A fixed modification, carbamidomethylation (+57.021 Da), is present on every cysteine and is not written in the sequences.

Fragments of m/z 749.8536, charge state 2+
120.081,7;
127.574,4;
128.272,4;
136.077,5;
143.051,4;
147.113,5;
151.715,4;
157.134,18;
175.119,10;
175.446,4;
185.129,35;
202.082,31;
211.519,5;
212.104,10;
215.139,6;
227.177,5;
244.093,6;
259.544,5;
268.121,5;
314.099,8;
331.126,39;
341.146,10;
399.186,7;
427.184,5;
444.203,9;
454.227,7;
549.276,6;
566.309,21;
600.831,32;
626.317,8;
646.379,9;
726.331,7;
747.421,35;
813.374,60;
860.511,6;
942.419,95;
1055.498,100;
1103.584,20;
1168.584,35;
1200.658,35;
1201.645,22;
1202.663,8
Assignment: SNELLESCPFFR
Probability: 99%
Alternatives: none close
Molecular formula: C66H99N17O21S | Monoisotopic mass: 1497.6922 Da | Precursor mass error: +0.3 ppm | Backbone bonds with an ion: 8 of 11 | Residues the ladder does not order: S1-N2, P9-F11
Interpreted peaks:
- y(8), 1055.498
- y(7), 942.419
- y(6), 813.374
- b(3), 331.126
- y(9), 1168.584
- b(2), 202.082
- y(4), 566.309
- y(1), 175.119
- b(4), 444.203
- b(3)-NH3, 314.099
- immonium F, 120.081
- y(5), 726.331
- int. NE, 244.093
- y(4)-NH3, 549.276
- int. LL, 227.177
- b(4)-NH3, 427.184

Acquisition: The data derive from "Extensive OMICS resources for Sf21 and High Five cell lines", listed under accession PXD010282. Organisms in this study: Spodoptera frugiperda and Trichoplusia ni. Sample conditions: strain: High Five; material: cells; extract: tryptic peptides, high pH reversed-phase prefractionated; method: MaxQuant Andromeda peak list, HCD FTMS. Proteins were proteolysed with trypsin. The software merged each recognised isotope cluster into one peak at charge 1.